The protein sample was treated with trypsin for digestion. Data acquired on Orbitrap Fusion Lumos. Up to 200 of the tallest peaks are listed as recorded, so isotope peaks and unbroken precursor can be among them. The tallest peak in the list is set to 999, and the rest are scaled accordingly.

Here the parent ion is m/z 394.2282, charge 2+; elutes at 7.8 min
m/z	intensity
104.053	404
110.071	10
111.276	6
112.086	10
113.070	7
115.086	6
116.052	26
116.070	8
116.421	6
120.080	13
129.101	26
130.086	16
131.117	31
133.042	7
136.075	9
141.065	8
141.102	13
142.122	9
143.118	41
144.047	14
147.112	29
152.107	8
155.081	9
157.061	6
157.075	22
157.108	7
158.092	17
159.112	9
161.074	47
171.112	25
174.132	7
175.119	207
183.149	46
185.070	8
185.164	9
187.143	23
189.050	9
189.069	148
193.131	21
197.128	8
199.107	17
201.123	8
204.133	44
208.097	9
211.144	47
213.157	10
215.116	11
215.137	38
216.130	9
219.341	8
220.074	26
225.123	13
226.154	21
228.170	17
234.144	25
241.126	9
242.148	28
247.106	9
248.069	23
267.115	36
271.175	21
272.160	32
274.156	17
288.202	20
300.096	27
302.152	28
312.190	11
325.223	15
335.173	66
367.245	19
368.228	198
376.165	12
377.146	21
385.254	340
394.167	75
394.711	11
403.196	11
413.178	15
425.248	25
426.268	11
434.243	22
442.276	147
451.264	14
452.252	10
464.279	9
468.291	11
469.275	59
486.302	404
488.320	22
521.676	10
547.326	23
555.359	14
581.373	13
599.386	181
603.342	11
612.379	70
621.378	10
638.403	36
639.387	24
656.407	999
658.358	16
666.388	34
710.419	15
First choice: MGITPLR (confidence 0.80) / MGLTPLR (confidence 0.20)
The I/L forms fit the peaks equally well.
Fragment annotation (best match): imm(M) 104.053 | imm(R-NH3) 112.086 | internal GI-CO 143.118 | y1-H2O 157.108 | y1-NH3 158.092 | a2 161.074 | internal GI 171.112 | y1 175.119 | internal PL-CO 183.149 | internal IT-CO 187.143 | b2 189.069 | internal IT-H2O 197.128 | internal TP 199.107 | internal PL 211.144 | internal IT 215.137 | y2-NH3 271.175 | internal GIT 272.160 | a3 274.156 | y2 288.202 | b3 302.152 | internal ITP 312.190 | y3-H2O 367.245 | y3-NH3 368.228 | y3 385.254 | b4 403.196 | y4-H2O 468.291 | y4-NH3 469.275 | y4 486.302 | y5-H2O 581.373 | y5 599.386 | y6-H2O 638.403 | y6-NH3 639.387 | y6 656.407